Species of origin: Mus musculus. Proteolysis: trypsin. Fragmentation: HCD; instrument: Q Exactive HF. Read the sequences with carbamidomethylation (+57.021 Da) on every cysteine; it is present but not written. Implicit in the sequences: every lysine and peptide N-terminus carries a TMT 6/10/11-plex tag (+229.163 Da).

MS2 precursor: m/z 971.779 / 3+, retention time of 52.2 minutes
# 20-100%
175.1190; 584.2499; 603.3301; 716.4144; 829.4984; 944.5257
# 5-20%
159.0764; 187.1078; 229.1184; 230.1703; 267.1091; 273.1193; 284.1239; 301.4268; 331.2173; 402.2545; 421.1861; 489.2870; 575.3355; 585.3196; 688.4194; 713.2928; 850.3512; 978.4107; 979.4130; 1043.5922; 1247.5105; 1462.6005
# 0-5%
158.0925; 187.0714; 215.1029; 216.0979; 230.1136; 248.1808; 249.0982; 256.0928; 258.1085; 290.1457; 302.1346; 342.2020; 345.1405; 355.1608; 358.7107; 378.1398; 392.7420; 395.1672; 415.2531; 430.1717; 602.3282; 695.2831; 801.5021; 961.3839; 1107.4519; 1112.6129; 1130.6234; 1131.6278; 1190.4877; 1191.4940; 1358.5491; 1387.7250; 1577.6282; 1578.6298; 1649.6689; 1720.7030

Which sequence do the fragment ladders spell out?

The uncharged mass of the precursor at m/z 971.779 (3+) is 2912.315 Da.

y series, C-terminal residue first, counted from water plus a proton (19.018):
y1 175.1190: +156.1012 = R
y2 290.1457: +115.0267 = D
y3 421.1861: +131.0404 = M
y4 584.2499: +163.0638 = Y
y5 713.2928: +129.0429 = E
y6 850.3512: +137.0584 = H
y7 978.4107: +128.0595 = Q
y8 1107.4519: +129.0412 = E
End of the y ladder to MH+: 1805.87 = a gap of unknown composition

Series: b; read from: N-terminus; start: a proton (1.007):
b1 331.2173: +330.2100 = T with the terminal +229.16
b2 402.2545: +71.0372 = A
b3 489.2870: +87.0325 = S
b4 603.3301: +114.0431 = N
b5 716.4144: +113.0843 = L/I
b6 829.4984: +113.0840 = L/I
b7 944.5257: +115.0273 = D
b8 1043.5922: +99.0665 = V
b9 1130.6234: +87.0312 = S
b 1387.7250: +257.1016 = possibly A + W, or C(+57.02) + P, or E + Q (order not shown)

Between the cleavages of b 1387.7250 and y 1107.4519, by the precursor mass: 419.15 = a gap of unknown composition

These singly charged ions give only part of the sequence: TASNLLDVS[257.1016 Da][419.15 Da]EQHEYMDR. Mass does not tell L from I, so L stands for either.

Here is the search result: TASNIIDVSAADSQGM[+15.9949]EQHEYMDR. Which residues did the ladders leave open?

The gap of 257.1016 is AAD, calculated 257.101.
The gap of 419.15 is SQGM[+15.9949], calculated 419.147.
Calculated mass 2912.312 Da; observed 2912.315 Da.

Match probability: 99%
Peaks accounted for: 158.0925 [y1-NH3], 159.0764 [int(AS)], 175.1190 [y1], 187.0714 [int(AD)], 187.1078 [int(VS)], 215.1029 [int(DV)], 216.0979 [int(SQ)], 229.1184 [int(ID)], 230.1136 [int(SAA)], 230.1703 [cleaved tag], 249.0982 [int(HE-H2O)], 258.1085 [int(EQ)], 267.1091 [int(HE)], 273.1193 [y2-NH3], 284.1239 [int(DVS-H2O)], 290.1457 [y2], 302.1346 [int(DVS)], 331.2173 [b1], 342.2020 [int(IID)], 345.1405 [int(SAAD)], 395.1672 [int(EQH)], 402.2545 [b2], 421.1861 [y3], 430.1717 [int(HEY)], 489.2870 [b3], 575.3355 [a4], 584.2499 [y4], 585.3196 [b4-H2O], 603.3301 [b4], 688.4194 [a5], 695.2831 [y5-H2O], 713.2928 [y5], 716.4144 [b5], 801.5021 [a6], 829.4984 [b6], 850.3512 [y6], 944.5257 [b7], 961.3839 [y7-NH3], 978.4107 [y7], 979.4130 [y7 M+1], 1043.5922 [b8], 1107.4519 [y8], 1112.6129 [b9-H2O], 1130.6234 [b9], 1131.6278 [b9 M+1], 1190.4877 [y9-CH4SO], 1191.4940 [y9-CH4SO M+1], 1247.5105 [y10-CH4SO], 1387.7250 [b12], 1462.6005 [y12-CH4SO], 1577.6282 [y13-CH4SO]